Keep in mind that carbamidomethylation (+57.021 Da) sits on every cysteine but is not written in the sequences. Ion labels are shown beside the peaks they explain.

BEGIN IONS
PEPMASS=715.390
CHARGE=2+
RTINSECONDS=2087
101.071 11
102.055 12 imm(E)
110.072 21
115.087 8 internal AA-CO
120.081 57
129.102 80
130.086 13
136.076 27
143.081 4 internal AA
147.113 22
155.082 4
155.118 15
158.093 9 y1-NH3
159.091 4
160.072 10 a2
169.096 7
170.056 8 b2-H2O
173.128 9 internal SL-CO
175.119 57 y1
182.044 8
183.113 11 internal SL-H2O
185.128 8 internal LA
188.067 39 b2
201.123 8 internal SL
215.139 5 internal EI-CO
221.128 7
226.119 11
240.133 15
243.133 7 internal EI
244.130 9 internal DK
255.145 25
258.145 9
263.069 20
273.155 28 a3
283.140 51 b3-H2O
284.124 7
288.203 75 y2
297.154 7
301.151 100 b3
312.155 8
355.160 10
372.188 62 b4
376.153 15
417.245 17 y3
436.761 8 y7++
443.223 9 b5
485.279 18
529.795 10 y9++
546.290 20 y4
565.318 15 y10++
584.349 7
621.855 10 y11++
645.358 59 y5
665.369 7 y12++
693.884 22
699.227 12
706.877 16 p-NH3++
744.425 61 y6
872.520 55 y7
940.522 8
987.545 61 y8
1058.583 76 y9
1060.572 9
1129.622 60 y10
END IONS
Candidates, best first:
* [Carbamyl]-GSLAADKVVEEIR: 0.90
PTMs: carbamylation on the N-terminus | Formula: C60H104N18O22 | Intensity explained: 68% | Species: Homo sapiens | Neutral mass: 1428.765 Da

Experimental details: Taxonomy: Homo sapiens. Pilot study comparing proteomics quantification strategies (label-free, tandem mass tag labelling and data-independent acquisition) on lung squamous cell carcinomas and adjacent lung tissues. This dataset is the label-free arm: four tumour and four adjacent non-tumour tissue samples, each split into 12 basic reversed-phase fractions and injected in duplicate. The sample: material: lung tissue; clinical group: lung squamous cell carcinoma tumor; method: label-free LC-MS/MS, Q Exactive, basic reversed-phase fractionation; fraction: bRPLC fraction 06. Protease for the digest: trypsin. Fragmentation type: HCD.